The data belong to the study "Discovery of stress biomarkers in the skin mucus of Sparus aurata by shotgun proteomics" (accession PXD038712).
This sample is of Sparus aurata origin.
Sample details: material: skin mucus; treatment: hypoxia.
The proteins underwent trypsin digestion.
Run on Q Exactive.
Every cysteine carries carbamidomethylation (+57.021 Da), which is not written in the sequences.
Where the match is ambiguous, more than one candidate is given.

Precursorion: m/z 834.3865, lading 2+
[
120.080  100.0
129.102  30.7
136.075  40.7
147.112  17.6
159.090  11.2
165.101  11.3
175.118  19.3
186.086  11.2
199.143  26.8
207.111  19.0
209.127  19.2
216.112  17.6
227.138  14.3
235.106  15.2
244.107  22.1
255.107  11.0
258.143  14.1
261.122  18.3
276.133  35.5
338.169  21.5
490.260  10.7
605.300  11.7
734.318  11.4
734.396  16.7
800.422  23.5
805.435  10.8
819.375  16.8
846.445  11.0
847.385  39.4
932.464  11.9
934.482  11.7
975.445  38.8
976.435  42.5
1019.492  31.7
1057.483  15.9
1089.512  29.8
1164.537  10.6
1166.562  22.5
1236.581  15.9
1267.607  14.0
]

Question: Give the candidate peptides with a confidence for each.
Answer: GWSTFLEGGDQSQQK (0.99)

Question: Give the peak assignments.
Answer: 147.112: y1; 490.260: y4; 847.385: y8; 976.435: y9; 1089.512: y10; 1236.581: y11; 244.107: b2; 129.102: y1-18; 258.143: y2-17; 216.112: a2; 120.080: imm F; 159.090: imm W